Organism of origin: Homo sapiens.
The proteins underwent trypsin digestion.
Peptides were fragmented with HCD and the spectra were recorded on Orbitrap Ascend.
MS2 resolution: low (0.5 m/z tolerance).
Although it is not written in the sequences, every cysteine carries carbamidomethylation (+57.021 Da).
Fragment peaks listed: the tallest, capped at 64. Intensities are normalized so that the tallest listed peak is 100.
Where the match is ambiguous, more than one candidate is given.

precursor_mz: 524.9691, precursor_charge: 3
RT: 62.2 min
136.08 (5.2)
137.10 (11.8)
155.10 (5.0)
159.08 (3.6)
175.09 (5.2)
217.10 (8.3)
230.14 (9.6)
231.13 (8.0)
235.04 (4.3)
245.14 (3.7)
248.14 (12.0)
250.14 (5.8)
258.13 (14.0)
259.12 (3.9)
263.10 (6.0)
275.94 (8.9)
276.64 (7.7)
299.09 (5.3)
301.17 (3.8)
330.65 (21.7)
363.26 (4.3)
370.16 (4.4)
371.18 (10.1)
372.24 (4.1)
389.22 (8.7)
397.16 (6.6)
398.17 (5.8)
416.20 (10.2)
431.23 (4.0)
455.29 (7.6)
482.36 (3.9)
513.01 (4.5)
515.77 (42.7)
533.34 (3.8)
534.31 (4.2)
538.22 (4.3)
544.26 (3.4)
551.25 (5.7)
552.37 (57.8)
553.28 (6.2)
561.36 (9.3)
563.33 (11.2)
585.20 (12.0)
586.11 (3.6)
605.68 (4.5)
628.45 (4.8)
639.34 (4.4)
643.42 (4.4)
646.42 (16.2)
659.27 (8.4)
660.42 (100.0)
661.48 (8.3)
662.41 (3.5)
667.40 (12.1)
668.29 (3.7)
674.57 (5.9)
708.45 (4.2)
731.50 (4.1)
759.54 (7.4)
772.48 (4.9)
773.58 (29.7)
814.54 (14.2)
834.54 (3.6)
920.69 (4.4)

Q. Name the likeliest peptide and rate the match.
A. LK[+8.0142]IPEGLFDPSNVK[+8.0142]
ID confidence: 99%
Could also be: nothing close

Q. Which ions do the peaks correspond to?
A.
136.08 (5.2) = ?
137.10 (11.8) = y1-18
155.10 (5.0) = y1
159.08 (3.6) = ?
175.09 (5.2) = ?
217.10 (8.3) = ?
230.14 (9.6) = ?
231.13 (8.0) = ?
235.04 (4.3) = ?
245.14 (3.7) = ?
248.14 (12.0) = ?
250.14 (5.8) = ?
258.13 (14.0) = ?
259.12 (3.9) = ?
263.10 (6.0) = ?
275.94 (8.9) = ?
276.64 (7.7) = ?
299.09 (5.3) = ?
301.17 (3.8) = ?
330.65 (21.7) = ?
363.26 (4.3) = b3
370.16 (4.4) = ?
371.18 (10.1) = b7-18(2+)
372.24 (4.1) = ?
389.22 (8.7) = ?
397.16 (6.6) = ?
398.17 (5.8) = ?
416.20 (10.2) = ?
431.23 (4.0) = ?
455.29 (7.6) = y4
482.36 (3.9) = ?
513.01 (4.5) = ?
515.77 (42.7) = ?
533.34 (3.8) = ?
534.31 (4.2) = y5-18
538.22 (4.3) = ?
544.26 (3.4) = ?
551.25 (5.7) = ?
552.37 (57.8) = y5
553.28 (6.2) = y5 13C
561.36 (9.3) = a5
563.33 (11.2) = ?
585.20 (12.0) = ?
586.11 (3.6) = ?
605.68 (4.5) = ?
628.45 (4.8) = b6-18
639.34 (4.4) = ?
643.42 (4.4) = ?
646.42 (16.2) = b6
659.27 (8.4) = ?
660.42 (100.0) = b12(2+)
661.48 (8.3) = ?
662.41 (3.5) = ?
667.40 (12.1) = y6
668.29 (3.7) = y6 13C
674.57 (5.9) = ?
708.45 (4.2) = ?
731.50 (4.1) = ?
759.54 (7.4) = b7
772.48 (4.9) = ?
773.58 (29.7) = ?
814.54 (14.2) = y7
834.54 (3.6) = ?
920.69 (4.4) = ?

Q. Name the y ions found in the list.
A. y1, y4, y5, y6 and y7.

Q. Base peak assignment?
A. m/z 660.42 is identified as b12(2+), representing the first 12 residues (LKIPEGLFDPSN), charge 2+.